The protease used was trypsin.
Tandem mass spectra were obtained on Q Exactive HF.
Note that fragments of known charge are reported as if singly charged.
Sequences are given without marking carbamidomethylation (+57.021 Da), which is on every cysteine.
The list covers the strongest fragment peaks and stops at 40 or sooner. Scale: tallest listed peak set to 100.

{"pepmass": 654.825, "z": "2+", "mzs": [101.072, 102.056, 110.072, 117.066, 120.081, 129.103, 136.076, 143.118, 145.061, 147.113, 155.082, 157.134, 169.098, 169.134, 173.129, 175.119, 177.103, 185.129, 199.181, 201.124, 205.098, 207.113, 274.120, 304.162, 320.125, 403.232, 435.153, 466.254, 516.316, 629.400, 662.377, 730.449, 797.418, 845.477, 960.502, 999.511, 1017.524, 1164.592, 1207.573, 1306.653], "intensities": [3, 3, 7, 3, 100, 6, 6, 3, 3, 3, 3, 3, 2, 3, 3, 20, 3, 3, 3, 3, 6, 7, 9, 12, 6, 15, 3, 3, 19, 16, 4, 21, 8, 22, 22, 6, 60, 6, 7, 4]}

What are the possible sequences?
GSFGDDTLLVER, 99%

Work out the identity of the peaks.
102.056 → imm E
117.066 → a2
120.081 → imm F
145.061 → b2
175.119 → y1
177.103 → int FG-CO
205.098 → int FG
274.120 → b3-H2O
304.162 → y2
320.125 → int FGD
403.232 → y3
435.153 → int FGDD
516.316 → y4
629.400 → y5
730.449 → y6
845.477 → y7
960.502 → y8
999.511 → y9-H2O
1017.524 → y9
1164.592 → y10

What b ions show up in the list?
b2.